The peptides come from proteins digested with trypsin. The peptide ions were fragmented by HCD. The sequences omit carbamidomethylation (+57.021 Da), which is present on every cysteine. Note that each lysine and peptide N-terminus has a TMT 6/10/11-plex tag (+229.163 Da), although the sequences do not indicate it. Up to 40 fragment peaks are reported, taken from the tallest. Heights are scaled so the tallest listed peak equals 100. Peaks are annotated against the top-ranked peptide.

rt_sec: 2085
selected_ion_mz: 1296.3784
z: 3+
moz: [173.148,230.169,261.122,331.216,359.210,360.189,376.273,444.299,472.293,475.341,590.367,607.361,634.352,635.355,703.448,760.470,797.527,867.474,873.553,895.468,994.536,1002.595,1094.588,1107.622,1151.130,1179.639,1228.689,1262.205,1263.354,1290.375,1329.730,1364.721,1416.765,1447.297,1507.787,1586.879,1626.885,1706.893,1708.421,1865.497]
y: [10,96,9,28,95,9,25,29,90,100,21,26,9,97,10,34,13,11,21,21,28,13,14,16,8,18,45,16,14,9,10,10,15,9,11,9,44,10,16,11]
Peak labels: 475.34 [y2+ +KV] | 590.37 [y3+ +D] | 703.45 [y4+ +L] | 760.47 [y5+ +G] | 873.55 [y6+ +L] | 1002.60 [y7+ +E] | 1228.69 [y9+ +PE] | 1329.73 [y10+ +T] | 1416.77 [y11+ +S] | 1586.88 [y13+ +GI] | 1262.21 [y21++] | 1447.30 [y24++ +IQE] | 1626.89 [y27++ +PYV] | 1708.42 [y28++ +Y] | 359.21 [b1+ +E] | 472.29 [b2+ +I] | 635.36 [b3+ +Y] | 895.47 [b5+ +PY] | 994.54 [b6+ +V] | 1107.62 [b7+ +I] | 1364.72 [b9+ +QE] | 1094.59 [b16++] | 1151.13 [b17++ +L] | 1179.64 [b18++ +G] | 1507.79 [b24++] | 1706.89 [b28++] | 331.22 [a1+] | 444.30 [a2+] | 607.36 [a3+] | 867.47 [a5+] | 1290.38 [p-H2O+++] | 261.12 [int(YP)] | 360.19 [int(PYV)] | 230.17 [whole tag]
Proposed peptide: EIYPYVIQELRPTLNELGISTPEELGLDKV (prob. 0.99)
Molecular formula: C172[13C]8H290N38[15N]2O54
Explained intensity: 92%
Bond coverage: 19 of 29
Precursor neutral mass: 3886.113 Da
Stretches of unproven order: P4-Y5, Q8-E9, L10-E16, P22-E23, K29-V30